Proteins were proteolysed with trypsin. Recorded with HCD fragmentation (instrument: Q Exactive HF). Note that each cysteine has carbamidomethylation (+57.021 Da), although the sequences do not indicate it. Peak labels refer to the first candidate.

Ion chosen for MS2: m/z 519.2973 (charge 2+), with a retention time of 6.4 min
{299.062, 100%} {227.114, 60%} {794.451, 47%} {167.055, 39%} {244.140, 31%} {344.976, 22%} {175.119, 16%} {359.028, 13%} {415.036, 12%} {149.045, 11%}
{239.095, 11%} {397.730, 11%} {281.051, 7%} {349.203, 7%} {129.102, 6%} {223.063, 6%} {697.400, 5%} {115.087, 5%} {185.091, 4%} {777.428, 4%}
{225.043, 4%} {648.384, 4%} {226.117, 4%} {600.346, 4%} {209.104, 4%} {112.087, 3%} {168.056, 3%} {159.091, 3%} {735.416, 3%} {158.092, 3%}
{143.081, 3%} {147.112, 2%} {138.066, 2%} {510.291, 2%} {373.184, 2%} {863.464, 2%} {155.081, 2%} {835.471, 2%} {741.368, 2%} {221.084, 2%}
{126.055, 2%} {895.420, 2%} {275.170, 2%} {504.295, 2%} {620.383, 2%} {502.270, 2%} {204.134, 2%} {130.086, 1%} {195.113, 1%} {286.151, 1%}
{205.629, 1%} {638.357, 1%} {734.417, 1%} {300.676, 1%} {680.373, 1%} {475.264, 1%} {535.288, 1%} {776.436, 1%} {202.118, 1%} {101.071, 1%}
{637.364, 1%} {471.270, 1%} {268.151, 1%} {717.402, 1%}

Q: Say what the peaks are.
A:
y1: 175.119
y5: 600.346
y5++: 300.676
y6: 697.400
y6++: 349.203
y7: 794.451
y7++: 397.730
b2: 244.140
b5++: 268.151
b6: 648.384
b7: 735.416
y1-NH3: 158.092
y2-NH3: 286.151
y3-NH3: 373.184
y6-NH3: 680.373
y7-H2O: 776.436
y7-NH3: 777.428
b2-NH3: 227.114
b7-H2O: 717.402
a6: 620.383
prec-H2O++: 510.291
internal PP: 195.113
imm. Q: 101.071
imm. R-NH3: 112.087

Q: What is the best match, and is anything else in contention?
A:
* SRPPPLSQR, near certain, 99%

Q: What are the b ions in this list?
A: b2, b5, b6 and b7.

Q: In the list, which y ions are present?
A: y1, y5, y6 and y7.

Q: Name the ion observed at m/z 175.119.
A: The signal at m/z 175.119 corresponds to y1, namely the last residue (R), charge 1+.

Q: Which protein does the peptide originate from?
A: Cilia- and flagella-associated protein 65 (CFAP65, A8JFU2), residues 444 to 452 (other genes whose proteins hold it: 1).